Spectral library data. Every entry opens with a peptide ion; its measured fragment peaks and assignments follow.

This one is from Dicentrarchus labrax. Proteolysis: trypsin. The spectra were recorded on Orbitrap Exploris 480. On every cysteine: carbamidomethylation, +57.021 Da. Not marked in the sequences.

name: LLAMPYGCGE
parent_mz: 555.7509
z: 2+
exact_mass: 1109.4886
mz: [120.081, 129.102, 130.050, 130.086, 133.043, 136.076, 147.113, 148.060, 169.133, 170.045, 175.119, 183.149, 187.070, 197.129, 199.180, 201.124, 205.082, 211.181, 218.059, 227.175, 233.129, 239.113, 261.127, 296.197, 298.212, 310.213, 318.145, 365.113, 425.240, 450.182, 478.176, 507.266, 589.292, 615.387, 682.249, 704.320, 817.402, 873.425, 916.469, 1013.529]
rel_int: [20, 15, 8, 5, 11, 26, 9, 15, 64, 6, 14, 7, 7, 55, 30, 6, 16, 6, 12, 42, 8, 7, 6, 6, 39, 7, 6, 5, 13, 5, 7, 30, 100, 9, 24, 21, 61, 7, 41, 17]
annotation: [null, null, "y1-H2O+", null, "imm. C(cam)", "imm. Y", null, "y1+", null, null, null, null, "y2-H2O+", null, "a2+", null, "y2+", null, null, "b2+", null, null, null, null, "b3+", null, "int. PYG", "y3+", null, null, "int. PYGC", null, null, null, "y6+", null, null, null, null, null]
How sure: very high